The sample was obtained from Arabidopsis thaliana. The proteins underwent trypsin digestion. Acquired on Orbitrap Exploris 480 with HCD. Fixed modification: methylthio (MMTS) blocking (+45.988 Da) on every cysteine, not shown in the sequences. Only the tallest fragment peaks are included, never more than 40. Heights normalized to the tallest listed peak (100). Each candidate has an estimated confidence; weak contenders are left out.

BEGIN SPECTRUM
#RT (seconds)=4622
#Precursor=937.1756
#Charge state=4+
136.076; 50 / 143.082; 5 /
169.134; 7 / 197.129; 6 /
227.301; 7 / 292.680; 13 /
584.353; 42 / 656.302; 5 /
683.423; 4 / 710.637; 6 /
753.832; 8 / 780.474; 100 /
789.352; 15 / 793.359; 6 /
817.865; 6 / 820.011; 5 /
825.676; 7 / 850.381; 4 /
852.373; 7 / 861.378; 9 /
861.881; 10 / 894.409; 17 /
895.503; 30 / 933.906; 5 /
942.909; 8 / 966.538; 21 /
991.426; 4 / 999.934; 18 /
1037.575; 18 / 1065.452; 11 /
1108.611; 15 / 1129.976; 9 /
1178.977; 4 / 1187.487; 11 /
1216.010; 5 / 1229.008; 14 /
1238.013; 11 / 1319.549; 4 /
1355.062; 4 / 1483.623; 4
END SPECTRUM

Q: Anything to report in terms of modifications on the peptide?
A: No modifications to list.

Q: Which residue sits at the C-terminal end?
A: R, arginine.

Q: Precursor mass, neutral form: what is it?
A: 3744.673 Da, from (m/z − 1.00728) × 4.

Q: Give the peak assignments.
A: y6 (584.353); y6^2 (292.680); y7 +V (683.423); y8 +P (780.474); y9 +D (895.503); y10 +A (966.538); y11 +A (1037.575); y12 +A (1108.611); b6 (656.302); b7 +H (793.359); b8 +T (894.409); b14^2 (753.832); b15^2 +A (789.352); b16^2 +G (817.865); b17^2 +S (861.378); b18^2 +Y (942.909); b19^2 +N (999.934); b20^2 +M (1065.452); b20^3 (710.637); b21^2 +E (1129.976); b22^2 +D (1187.487); b23^2 +T (1238.013); b23^3 (825.676); b24^2 +Y (1319.549); b25^2 +A (1355.062); b28^2 +AAD (1483.623); b17-H2O^2 (852.373); b18-H2O^2 (933.906); b19-NH3^2 (991.426); b22-NH3^2 (1178.977); b23-H2O^2 (1229.008); internal-AA (143.082); internal-PV-CO (169.134); internal-PV (197.129); Imm-Y (136.076); b17^2 isotope (861.881)

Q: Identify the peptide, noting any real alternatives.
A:
1. DRPATDHTPGETNNAGSYNMEDTYAAADPVPALAGR | 0.99

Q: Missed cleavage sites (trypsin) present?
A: The peptide contains none.

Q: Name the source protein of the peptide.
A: Phragmoplastin interacting protein 1 (PHIP1, Q9M3B8), residues 339 to 374 (not unique: other genes encoding it, 3).